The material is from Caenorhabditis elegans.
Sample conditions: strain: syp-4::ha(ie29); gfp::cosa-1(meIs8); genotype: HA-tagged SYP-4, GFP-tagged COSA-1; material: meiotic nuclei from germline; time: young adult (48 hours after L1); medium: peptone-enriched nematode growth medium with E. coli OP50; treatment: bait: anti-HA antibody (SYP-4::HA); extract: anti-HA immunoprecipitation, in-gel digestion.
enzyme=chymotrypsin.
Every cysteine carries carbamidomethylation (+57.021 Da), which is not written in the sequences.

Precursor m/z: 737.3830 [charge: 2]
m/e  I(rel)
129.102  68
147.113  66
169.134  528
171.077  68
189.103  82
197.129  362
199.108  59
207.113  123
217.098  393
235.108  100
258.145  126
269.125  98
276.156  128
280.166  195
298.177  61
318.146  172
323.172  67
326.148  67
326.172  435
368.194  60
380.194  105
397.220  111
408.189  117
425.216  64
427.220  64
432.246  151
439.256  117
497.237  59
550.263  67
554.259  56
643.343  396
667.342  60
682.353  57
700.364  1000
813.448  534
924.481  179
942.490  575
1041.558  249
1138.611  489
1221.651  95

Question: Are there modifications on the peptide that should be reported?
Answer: No, none to report.

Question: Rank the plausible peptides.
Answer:
#1 FSTPVELGPNGVEK (confidence 99%)

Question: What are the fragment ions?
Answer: y1-H2O at 129.102; y1 at 147.113; internal-PV-CO at 169.134; internal-PV at 197.129; internal-TP at 199.108; a2 at 207.113; b2-H2O at 217.098; b2 at 235.108; y2-H2O at 258.145; internal-GPN at 269.125; y2 at 276.156; internal-TPV-H2O at 280.166; internal-TPV at 298.177; b3-H2O at 318.146; internal-GPNG at 326.148; internal-PVE at 326.172; internal-PNGV at 368.194; internal-TPVE at 427.220; y4 at 432.246; internal-PVEL at 439.256; internal-PNGVE at 497.237; y6 at 643.343; y7-H2O at 682.353; y7 at 700.364; y8 at 813.448; y9-H2O at 924.481; y9 at 942.490; y10 at 1041.558; y11 at 1138.611; y12-H2O at 1221.651

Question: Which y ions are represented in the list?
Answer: y1, y2, y4, y6, y7, y8, y9, y10 and y11.

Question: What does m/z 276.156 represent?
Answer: You are looking at y2 at m/z 276.156, which corresponds to the last 2 residues (EK), charge 1+.